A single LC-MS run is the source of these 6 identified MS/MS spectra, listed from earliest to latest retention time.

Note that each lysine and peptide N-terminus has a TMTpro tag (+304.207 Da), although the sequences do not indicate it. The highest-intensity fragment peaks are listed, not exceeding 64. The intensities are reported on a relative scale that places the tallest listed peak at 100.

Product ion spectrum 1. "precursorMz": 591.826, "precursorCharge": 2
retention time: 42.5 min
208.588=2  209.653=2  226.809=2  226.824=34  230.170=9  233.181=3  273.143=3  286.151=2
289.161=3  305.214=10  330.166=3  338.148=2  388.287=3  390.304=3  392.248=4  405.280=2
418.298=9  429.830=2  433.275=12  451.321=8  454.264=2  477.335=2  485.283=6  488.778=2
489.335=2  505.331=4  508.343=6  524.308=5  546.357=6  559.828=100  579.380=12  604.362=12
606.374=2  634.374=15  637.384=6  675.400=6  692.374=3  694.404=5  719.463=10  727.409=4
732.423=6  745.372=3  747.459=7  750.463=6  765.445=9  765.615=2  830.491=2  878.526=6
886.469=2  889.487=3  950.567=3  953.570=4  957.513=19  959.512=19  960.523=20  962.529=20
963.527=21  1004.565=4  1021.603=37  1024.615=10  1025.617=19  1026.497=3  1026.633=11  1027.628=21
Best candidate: SIEIM(ox)NR [0.90]
Share of listed intensity explained: 29% | Bonds covered: 5 of 6 | Protein: Isovaleryl-CoA dehydrogenase (Bd1201, Q6MNP2) | Order not shown by the fragments: N6-R7
Peak assignments:
208.588=2[?]  209.653=2[?]  226.809=2[?]  226.824=34[?]  230.170=9[?]  233.181=3[?]  273.143=3[?]  286.151=2[?]
289.161=3[y2]  305.214=10[tag ion]  330.166=3[?]  338.148=2[?]  388.287=3[?]  390.304=3[?]  392.248=4[b1]  405.280=2[?]
418.298=9[?]  429.830=2[?]  433.275=12[?]  451.321=8[?]  454.264=2[?]  477.335=2[a2]  485.283=6[y4-CH4SO]  488.778=2[?]
489.335=2[?]  505.331=4[b2]  508.343=6[?]  524.308=5[?]  546.357=6[?]  559.828=100[precursor-CH4SO^2+]  579.380=12[?]  604.362=12[?]
606.374=2[a3]  634.374=15[b3]  637.384=6[?]  675.400=6[?]  692.374=3[?]  694.404=5[?]  719.463=10[a4]  727.409=4[y6-CH4SO]
732.423=6[?]  745.372=3[?]  747.459=7[b4]  750.463=6[?]  765.445=9[?]  765.615=2[?]  830.491=2[b5-CH4SO]  878.526=6[?]
886.469=2[?]  889.487=3[?]  950.567=3[?]  953.570=4[?]  957.513=19[?]  959.512=19[?]  960.523=20[?]  962.529=20[?]
963.527=21[?]  1004.565=4[?]  1021.603=37[?]  1024.615=10[?]  1025.617=19[?]  1026.497=3[?]  1026.633=11[?]  1027.628=21[?]

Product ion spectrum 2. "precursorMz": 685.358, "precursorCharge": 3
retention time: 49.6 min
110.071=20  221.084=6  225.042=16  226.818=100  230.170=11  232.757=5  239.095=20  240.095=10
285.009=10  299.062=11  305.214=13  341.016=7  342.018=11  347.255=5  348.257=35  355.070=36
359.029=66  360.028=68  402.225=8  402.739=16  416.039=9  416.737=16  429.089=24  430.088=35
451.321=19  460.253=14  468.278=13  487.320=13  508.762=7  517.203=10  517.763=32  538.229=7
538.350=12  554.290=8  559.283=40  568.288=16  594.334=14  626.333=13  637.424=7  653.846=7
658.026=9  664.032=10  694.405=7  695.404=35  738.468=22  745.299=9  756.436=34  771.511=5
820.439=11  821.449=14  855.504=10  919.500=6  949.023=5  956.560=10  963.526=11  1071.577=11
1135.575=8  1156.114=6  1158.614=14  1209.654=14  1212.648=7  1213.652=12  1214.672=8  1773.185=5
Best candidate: YIGGHSDTVGGM(ox)VVVSR [0.90]
Share of listed intensity explained: 30% | Bonds covered: 7 of 16 | Protein: Cystathionine gamma-lyase (metB, Q6MGX4) | Order not shown by the fragments: I2-G4, G10-R17
Peak assignments:
110.071=20[imm H]  221.084=6[?]  225.042=16[?]  226.818=100[?]  230.170=11[?]  232.757=5[?]  239.095=20[?]  240.095=10[?]
285.009=10[?]  299.062=11[?]  305.214=13[tag ion]  341.016=7[?]  342.018=11[?]  347.255=5[?]  348.257=35[?]  355.070=36[?]
359.029=66[?]  360.028=68[?]  402.225=8[?]  402.739=16[?]  416.039=9[?]  416.737=16[b5^2+]  429.089=24[?]  430.088=35[?]
451.321=19[?]  460.253=14[b6^2+]  468.278=13[b1]  487.320=13[?]  508.762=7[b7-H2O^2+]  517.203=10[?]  517.763=32[b7^2+]  538.229=7[?]
538.350=12[?]  554.290=8[?]  559.283=40[b8-H2O^2+]  568.288=16[b8^2+]  594.334=14[?]  626.333=13[?]  637.424=7[?]  653.846=7[?]
658.026=9[?]  664.032=10[precursor-CH4SO^3+]  694.405=7[?]  695.404=35[b4]  738.468=22[?]  745.299=9[?]  756.436=34[y8-CH4SO]  771.511=5[?]
820.439=11[y8]  821.449=14[?]  855.504=10[y9-CH4SO]  919.500=6[b6]  949.023=5[?]  956.560=10[y10-CH4SO]  963.526=11[?]  1071.577=11[y11-CH4SO]
1135.575=8[b8]  1156.114=6[?]  1158.614=14[y12-CH4SO]  1209.654=14[?]  1212.648=7[?]  1213.652=12[?]  1214.672=8[?]  1773.185=5[?]

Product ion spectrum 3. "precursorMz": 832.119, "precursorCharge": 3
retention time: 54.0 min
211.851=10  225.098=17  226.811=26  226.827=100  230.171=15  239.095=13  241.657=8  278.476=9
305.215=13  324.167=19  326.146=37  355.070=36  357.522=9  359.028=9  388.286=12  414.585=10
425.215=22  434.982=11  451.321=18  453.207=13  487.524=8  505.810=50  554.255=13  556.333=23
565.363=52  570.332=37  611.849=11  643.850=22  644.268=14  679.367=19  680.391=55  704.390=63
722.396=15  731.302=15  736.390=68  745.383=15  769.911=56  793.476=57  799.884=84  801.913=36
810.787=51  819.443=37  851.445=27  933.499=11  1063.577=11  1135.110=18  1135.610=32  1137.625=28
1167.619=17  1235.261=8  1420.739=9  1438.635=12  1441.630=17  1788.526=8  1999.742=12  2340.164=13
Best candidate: KGTDEM(ox)ANMVIDNK [0.99]
Share of listed intensity explained: 38% | Bonds covered: 10 of 13 | Protein: NADH-quinone oxidoreductase subunit C/D (nuoC, Q6MIR5) | Order not shown by the fragments: K1-D4
Peak assignments:
211.851=10[?]  225.098=17[?]  226.811=26[?]  226.827=100[?]  230.171=15[?]  239.095=13[?]  241.657=8[?]  278.476=9[?]
305.215=13[tag ion]  324.167=19[?]  326.146=37[?]  355.070=36[?]  357.522=9[?]  359.028=9[?]  388.286=12[?]  414.585=10[?]
425.215=22[?]  434.982=11[?]  451.321=18[y1]  453.207=13[?]  487.524=8[?]  505.810=50[b4^2+]  554.255=13[?]  556.333=23[?]
565.363=52[y2]  570.332=37[b5^2+]  611.849=11[?]  643.850=22[b6^2+]  644.268=14[?]  679.367=19[b7^2+]  680.391=55[y3]  704.390=63[?]
722.396=15[?]  731.302=15[?]  736.390=68[b8^2+]  745.383=15[?]  769.911=56[?]  793.476=57[y4]  799.884=84[?]  801.913=36[b9^2+]
810.787=51[precursor-CH4SO^3+]  819.443=37[?]  851.445=27[b10^2+]  933.499=11[?]  1063.577=11[?]  1135.110=18[?]  1135.610=32[?]  1137.625=28[y7]
1167.619=17[?]  1235.261=8[?]  1420.739=9[y10-CH4SO]  1438.635=12[?]  1441.630=17[?]  1788.526=8[?]  1999.742=12[?]  2340.164=13[?]

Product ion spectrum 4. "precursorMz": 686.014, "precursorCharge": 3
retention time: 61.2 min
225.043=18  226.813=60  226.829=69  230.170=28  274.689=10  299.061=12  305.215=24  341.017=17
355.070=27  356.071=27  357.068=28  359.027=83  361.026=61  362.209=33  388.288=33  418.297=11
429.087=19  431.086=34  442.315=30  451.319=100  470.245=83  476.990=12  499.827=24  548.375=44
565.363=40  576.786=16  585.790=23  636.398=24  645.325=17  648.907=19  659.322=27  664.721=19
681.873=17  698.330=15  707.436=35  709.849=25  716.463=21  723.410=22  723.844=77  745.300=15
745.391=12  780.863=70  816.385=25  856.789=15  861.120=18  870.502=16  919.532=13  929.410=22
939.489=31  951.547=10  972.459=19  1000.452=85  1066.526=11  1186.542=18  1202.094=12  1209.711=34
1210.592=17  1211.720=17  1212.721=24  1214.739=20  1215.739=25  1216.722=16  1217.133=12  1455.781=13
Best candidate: DYDSSGAWYAANK [0.99]
Share of listed intensity explained: 21% | Bonds covered: 8 of 12 | Protein: Adventurous gliding motility protein U (agmU, Q6MPL7) | Order not shown by the fragments: D1-D3, S4-G6
Peak assignments:
225.043=18[?]  226.813=60[?]  226.829=69[?]  230.170=28[?]  274.689=10[?]  299.061=12[?]  305.215=24[tag ion]  341.017=17[?]
355.070=27[?]  356.071=27[?]  357.068=28[?]  359.027=83[?]  361.026=61[?]  362.209=33[?]  388.288=33[?]  418.297=11[?]
429.087=19[?]  431.086=34[?]  442.315=30[?]  451.319=100[y1]  470.245=83[?]  476.990=12[?]  499.827=24[?]  548.375=44[?]
565.363=40[y2]  576.786=16[?]  585.790=23[?]  636.398=24[y3]  645.325=17[?]  648.907=19[?]  659.322=27[?]  664.721=19[?]
681.873=17[?]  698.330=15[b3]  707.436=35[y4]  709.849=25[?]  716.463=21[?]  723.410=22[?]  723.844=77[?]  745.300=15[?]
745.391=12[?]  780.863=70[?]  816.385=25[?]  856.789=15[?]  861.120=18[?]  870.502=16[y5]  919.532=13[?]  929.410=22[b6]
939.489=31[?]  951.547=10[?]  972.459=19[a7]  1000.452=85[b7]  1066.526=11[?]  1186.542=18[?]  1202.094=12[?]  1209.711=34[?]
1210.592=17[?]  1211.720=17[?]  1212.721=24[?]  1214.739=20[?]  1215.739=25[?]  1216.722=16[?]  1217.133=12[?]  1455.781=13[?]

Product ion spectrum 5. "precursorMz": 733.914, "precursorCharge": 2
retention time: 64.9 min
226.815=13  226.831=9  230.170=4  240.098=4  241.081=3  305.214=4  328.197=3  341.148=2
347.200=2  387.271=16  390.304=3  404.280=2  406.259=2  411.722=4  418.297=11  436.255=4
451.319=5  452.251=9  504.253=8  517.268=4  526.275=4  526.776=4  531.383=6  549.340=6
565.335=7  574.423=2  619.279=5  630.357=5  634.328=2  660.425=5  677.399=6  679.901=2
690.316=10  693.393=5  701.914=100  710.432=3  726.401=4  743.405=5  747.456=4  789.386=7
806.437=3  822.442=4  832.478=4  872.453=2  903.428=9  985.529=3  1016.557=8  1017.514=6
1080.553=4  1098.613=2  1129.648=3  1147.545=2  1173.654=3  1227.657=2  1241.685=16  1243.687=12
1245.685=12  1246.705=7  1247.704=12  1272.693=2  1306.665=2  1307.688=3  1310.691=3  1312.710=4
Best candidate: LIESM(ox)ADLVR [0.90]
Share of listed intensity explained: 42% | Bonds covered: 5 of 9 | Protein: DNA gyrase subunit A (gyrA, Q6MRR7) | Order not shown by the fragments: M5-D7, L8-R10
Peak assignments:
226.815=13[?]  226.831=9[?]  230.170=4[?]  240.098=4[?]  241.081=3[?]  305.214=4[tag ion]  328.197=3[?]  341.148=2[?]
347.200=2[?]  387.271=16[y3]  390.304=3[a1]  404.280=2[?]  406.259=2[?]  411.722=4[?]  418.297=11[b1]  436.255=4[?]
451.319=5[?]  452.251=9[?]  504.253=8[?]  517.268=4[?]  526.275=4[?]  526.776=4[?]  531.383=6[b2]  549.340=6[?]
565.335=7[?]  574.423=2[?]  619.279=5[?]  630.357=5[?]  634.328=2[?]  660.425=5[b3]  677.399=6[?]  679.901=2[?]
690.316=10[?]  693.393=5[?]  701.914=100[precursor-CH4SO^2+]  710.432=3[?]  726.401=4[?]  743.405=5[y7-CH4SO]  747.456=4[b4]  789.386=7[y7-H2O]
806.437=3[?]  822.442=4[?]  832.478=4[?]  872.453=2[?]  903.428=9[?]  985.529=3[y9-CH4SO]  1016.557=8[b7-CH4SO]  1017.514=6[?]
1080.553=4[b7]  1098.613=2[?]  1129.648=3[b8-CH4SO]  1147.545=2[?]  1173.654=3[?]  1227.657=2[?]  1241.685=16[?]  1243.687=12[?]
1245.685=12[?]  1246.705=7[?]  1247.704=12[?]  1272.693=2[?]  1306.665=2[?]  1307.688=3[?]  1310.691=3[?]  1312.710=4[?]
Probable co-eluting peptide: M(ox)IQEQTMLNVADNSGAR (3+), giving y5 504.253, b2 565.335, y6 619.279, y7 690.316, b3 693.393, y9 903.428, y11 1147.545

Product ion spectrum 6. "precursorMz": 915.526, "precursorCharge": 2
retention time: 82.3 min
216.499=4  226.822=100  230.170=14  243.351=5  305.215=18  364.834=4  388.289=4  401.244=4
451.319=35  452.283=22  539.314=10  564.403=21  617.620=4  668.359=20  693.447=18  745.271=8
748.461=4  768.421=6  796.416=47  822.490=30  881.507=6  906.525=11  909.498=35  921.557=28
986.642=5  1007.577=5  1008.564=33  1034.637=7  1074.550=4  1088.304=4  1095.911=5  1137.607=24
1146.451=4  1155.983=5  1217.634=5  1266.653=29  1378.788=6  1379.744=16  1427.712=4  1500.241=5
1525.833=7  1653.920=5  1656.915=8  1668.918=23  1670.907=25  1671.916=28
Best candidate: FSEQIVEELK [0.99]
Share of listed intensity explained: 58% | Bonds covered: 9 of 9 | Protein: Acriflavin resistance protein (acrF, Q6MPG6) | Order not shown by the fragments: none
Peak assignments:
216.499=4[?]  226.822=100[?]  230.170=14[?]  243.351=5[?]  305.215=18[tag ion]  364.834=4[?]  388.289=4[?]  401.244=4[?]
451.319=35[y1]  452.283=22[b1]  539.314=10[b2]  564.403=21[y2]  617.620=4[?]  668.359=20[b3]  693.447=18[y3]  745.271=8[?]
748.461=4[?]  768.421=6[a4]  796.416=47[b4]  822.490=30[y4]  881.507=6[a5]  906.525=11[precursor-H2O^2+]  909.498=35[b5]  921.557=28[y5]
986.642=5[?]  1007.577=5[?]  1008.564=33[b6]  1034.637=7[y6]  1074.550=4[?]  1088.304=4[?]  1095.911=5[?]  1137.607=24[b7]
1146.451=4[?]  1155.983=5[?]  1217.634=5[?]  1266.653=29[b8]  1378.788=6[?]  1379.744=16[b9]  1427.712=4[?]  1500.241=5[?]
1525.833=7[?]  1653.920=5[?]  1656.915=8[?]  1668.918=23[?]  1670.907=25[?]  1671.916=28[?]

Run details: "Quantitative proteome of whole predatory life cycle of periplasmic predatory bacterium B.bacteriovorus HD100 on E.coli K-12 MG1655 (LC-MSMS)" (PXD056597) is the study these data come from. Source organism: Bdellovibrio bacteriovorus HD100. Recorded for this sample: strain: HD100 and K-12 MG1655; material: cell pellet; genotype: wild type; medium: Ca/HEPES buffer. Cleavage enzyme: trypsin. Spectra were acquired on Orbitrap Fusion Lumos.